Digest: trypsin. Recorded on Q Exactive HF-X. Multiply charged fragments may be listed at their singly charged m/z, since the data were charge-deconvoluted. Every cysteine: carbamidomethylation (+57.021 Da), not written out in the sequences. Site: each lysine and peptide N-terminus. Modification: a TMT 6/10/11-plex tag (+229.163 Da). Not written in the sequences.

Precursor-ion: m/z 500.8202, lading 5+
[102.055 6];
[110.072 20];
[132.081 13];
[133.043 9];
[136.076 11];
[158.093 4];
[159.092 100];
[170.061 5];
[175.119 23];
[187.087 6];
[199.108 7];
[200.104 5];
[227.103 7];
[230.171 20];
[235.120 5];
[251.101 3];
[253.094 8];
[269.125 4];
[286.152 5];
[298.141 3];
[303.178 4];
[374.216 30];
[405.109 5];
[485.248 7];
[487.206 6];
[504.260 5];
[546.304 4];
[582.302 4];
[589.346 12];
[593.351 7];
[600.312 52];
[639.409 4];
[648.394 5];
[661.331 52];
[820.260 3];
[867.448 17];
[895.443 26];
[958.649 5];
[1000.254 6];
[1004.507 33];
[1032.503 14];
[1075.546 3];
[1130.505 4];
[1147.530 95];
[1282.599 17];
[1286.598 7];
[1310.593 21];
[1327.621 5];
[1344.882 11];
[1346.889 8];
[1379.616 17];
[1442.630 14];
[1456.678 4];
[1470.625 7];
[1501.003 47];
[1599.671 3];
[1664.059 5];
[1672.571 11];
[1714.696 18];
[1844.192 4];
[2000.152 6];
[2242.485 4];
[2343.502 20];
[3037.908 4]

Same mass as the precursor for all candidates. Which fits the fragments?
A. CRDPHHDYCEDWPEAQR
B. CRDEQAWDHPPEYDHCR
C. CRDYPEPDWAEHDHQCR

CRDPHHDYCEDWPEAQR, listed as A. The number of matched b and y ions is 13 for A, 3 for B and 4 for C.

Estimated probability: 99%
Peaks accounted for: 102.055 imm. E; 110.072 imm. H; 133.043 imm. C(cam); 136.076 imm. Y; 158.093 y1-17; 159.092 imm. W; 175.119 y1; 199.108 int PE-28; 200.104 int AQ; 227.103 int PE; 230.171 whole tag; 235.120 int PH; 253.094 int HD; 286.152 y2-17; 298.141 int PEA; 303.178 y2; 374.216 y3; 405.109 int CED; 485.248 y4-18; 487.206 int DPHH; 546.304 b2; 582.302 y5-18; 600.312 y5; 661.331 b3; 867.448 a5; 895.443 b5; 1004.507 a6; 1032.503 b6; 1130.505 b7-17; 1147.530 b7; 1282.599 a8; 1310.593 b8; 1442.630 a9; 1470.625 b9; 1599.671 b10; 1714.696 b11